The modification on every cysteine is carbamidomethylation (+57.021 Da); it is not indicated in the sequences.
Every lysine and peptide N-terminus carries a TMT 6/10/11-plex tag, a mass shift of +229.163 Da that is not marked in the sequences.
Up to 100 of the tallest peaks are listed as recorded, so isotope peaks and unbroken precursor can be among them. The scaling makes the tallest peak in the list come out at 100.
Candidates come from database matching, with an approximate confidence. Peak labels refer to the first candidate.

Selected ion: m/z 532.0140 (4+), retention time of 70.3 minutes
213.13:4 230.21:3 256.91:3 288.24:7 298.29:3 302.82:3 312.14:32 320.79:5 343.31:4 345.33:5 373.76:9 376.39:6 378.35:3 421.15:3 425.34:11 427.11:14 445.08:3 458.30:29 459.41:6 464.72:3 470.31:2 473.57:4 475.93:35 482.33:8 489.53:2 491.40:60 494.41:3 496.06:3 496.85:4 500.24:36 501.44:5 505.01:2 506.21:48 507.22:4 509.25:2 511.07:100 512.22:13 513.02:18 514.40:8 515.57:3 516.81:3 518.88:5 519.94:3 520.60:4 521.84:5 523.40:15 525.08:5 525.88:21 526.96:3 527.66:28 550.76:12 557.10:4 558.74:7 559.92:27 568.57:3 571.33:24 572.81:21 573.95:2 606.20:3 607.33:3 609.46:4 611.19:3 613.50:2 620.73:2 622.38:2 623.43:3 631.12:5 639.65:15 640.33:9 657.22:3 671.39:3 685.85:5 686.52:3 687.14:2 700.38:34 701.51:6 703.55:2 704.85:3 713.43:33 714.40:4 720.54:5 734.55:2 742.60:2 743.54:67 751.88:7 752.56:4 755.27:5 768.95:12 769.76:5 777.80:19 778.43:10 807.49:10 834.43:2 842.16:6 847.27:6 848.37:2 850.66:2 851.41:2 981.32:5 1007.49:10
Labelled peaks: 288.24 [y2 +LR] | 425.34 [y3 +H] | 512.22 [y4 +S] | 640.33 [y5 +Q] | 755.27 [y6 +D] | 491.40 [y8++ +PE] | 559.92 [y9++ +H] | 373.76 [y9+++] | 639.65 [y10++ +C] | 427.11 [y10+++] | 713.43 [y11++ +F] | 475.93 [y11+++] | 777.80 [y12++ +E] | 458.30 [b2 +DI] | 571.33 [b3 +L] | 700.38 [b4 +E] | 1007.49 [b6 +FC] | 572.81 [b7++ +H] | 743.54 [b10++ +PED] | 807.49 [b11++ +Q] | 768.95 [y12-H2O++] | 550.76 [y9-H2O++ or y13-H2O+++] | 527.66 [precursor-H2O++++] | 459.41 [b2 iso1] | 701.51 [b4 iso1]
Ranked matches: {"DILEFCHPEDQSHLR": "99%"}
Elemental formula: C89[13C]4H142N25[15N]O29S; Calculated mass: 2124.0261 Da; Mass error: +0.4 ppm; Intensity explained: 50%; Bonds covered: 11 of 14; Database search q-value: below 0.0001; Neutral mass: 2124.027 Da; Stretches of unproven order: D1-I2, P8-E9, L14-R15

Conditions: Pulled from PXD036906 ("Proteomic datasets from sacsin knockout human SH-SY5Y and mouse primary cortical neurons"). The sample was sourced from Mus musculus. Digestion of the proteins employed trypsin. Ion dissociation was performed by CID. The fragment scans are low resolution (about ±0.5 m/z).